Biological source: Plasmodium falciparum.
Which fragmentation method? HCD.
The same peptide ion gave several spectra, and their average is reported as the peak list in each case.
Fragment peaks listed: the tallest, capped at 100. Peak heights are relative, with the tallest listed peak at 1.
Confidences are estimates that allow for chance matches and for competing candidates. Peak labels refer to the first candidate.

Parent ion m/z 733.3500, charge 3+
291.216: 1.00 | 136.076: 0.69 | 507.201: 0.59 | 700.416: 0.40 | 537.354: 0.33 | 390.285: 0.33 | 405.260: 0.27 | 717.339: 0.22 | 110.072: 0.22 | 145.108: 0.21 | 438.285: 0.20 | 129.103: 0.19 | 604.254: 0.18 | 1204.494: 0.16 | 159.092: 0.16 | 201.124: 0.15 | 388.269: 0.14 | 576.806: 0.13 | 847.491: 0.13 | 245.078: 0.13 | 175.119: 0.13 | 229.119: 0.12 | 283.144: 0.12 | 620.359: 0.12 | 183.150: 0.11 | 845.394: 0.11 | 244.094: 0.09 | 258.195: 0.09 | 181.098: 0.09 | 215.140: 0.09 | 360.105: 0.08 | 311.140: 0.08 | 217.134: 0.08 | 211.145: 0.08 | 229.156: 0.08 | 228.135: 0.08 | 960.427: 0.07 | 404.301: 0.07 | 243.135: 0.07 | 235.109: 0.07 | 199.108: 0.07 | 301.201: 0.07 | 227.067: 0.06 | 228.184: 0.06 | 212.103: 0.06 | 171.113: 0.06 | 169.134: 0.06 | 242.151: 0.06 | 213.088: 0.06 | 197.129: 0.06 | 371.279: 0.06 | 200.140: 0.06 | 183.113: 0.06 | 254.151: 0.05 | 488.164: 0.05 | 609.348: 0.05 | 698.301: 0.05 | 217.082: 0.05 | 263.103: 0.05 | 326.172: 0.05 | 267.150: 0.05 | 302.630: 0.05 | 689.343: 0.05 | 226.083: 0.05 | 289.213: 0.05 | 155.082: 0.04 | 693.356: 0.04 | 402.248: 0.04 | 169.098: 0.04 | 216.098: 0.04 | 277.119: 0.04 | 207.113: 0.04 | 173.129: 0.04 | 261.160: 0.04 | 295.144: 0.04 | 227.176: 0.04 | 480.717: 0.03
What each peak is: immonium Y at 136.076, whole tag at 145.108, int PL-CO at 183.150, int PL at 211.145, int DP at 213.088, int QD-CO at 216.098, int DE-CO at 217.082, int DE-H2O at 227.067, int DF-CO at 235.109, int LQ at 242.151, int QD at 244.094, int DE at 245.078, int DF at 263.103, int FF-CO at 267.150, int FY-CO at 283.144, y1 at 291.216, int FF at 295.144, int FY at 311.140, int DPL at 326.172, int DED at 360.105, y2 at 390.285, int QDED at 488.164, b3 at 507.201, y3 at 537.354, b4 at 604.254, a5 at 689.343, int PLQDED at 698.301, y4 at 700.416, b5 at 717.339, b6 at 845.394, y5 at 847.491, b7 at 960.427, b9 at 1204.494
Rank 1: (+144.10)-C(+57.02)SDPLQDEDFFYFVK(+144.10) - 0.99
Formula: C96[13C]6H144N20[15N]2O30S
Explained intensity: 61%
Bond coverage: 11 of 14